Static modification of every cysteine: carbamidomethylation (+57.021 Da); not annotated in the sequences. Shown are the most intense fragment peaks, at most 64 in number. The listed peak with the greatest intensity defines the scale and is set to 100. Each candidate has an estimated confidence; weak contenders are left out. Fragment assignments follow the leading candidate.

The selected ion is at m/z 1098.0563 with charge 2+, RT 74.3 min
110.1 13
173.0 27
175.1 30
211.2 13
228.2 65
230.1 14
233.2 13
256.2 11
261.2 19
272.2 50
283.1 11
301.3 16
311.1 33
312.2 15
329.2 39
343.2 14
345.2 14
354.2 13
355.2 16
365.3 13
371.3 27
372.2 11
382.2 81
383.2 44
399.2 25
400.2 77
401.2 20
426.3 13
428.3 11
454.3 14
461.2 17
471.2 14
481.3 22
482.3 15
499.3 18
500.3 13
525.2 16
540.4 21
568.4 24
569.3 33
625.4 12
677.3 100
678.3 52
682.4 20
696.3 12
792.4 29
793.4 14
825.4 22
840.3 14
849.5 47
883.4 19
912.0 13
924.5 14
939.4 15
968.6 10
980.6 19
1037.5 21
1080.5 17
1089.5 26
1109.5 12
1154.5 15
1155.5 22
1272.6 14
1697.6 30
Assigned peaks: 175.1 y1 | 345.2 y3 | 677.3 y6 | 792.4 y7 | 939.4 y8 | 1154.5 y10 | 228.2 b2 | 329.2 b3 | 400.2 b4 | 499.3 b5 | 211.2 b2-NH3 | 311.1 b3-H2O | 382.2 b4-H2O | 481.3 b5-H2O | 924.5 b10-H2O | 301.3 a3 | 471.2 a5 | 568.4 a6 | 625.4 a7 | 401.2 b4 M+1 | 678.3 y6 M+1 | 793.4 y7 M+1
Matches: {"VQTAVPGTSTVSQFDNAFGIR": "confident"}
PTMs: none; Molecular formula: C96H151N27O32; Monoisotopic mass: 2194.1018 Da; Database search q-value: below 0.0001; Observed mass: 2194.098 Da; Order not shown by the fragments: V1-Q2, P6-V11, S12-Q13, N16-F18, G19-I20

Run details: The sample was prepared from Salmonella phage SPN3US. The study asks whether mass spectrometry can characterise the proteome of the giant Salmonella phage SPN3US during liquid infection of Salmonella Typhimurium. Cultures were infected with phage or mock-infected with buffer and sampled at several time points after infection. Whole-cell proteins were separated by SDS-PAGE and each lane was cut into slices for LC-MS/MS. The sample: material: cells; medium: M9CA medium with glucose. The digestion used trypsin. Tandem mass spectra were obtained on Orbitrap Fusion Lumos. Fragments were measured at unit resolution, so match them within 0.5 m/z.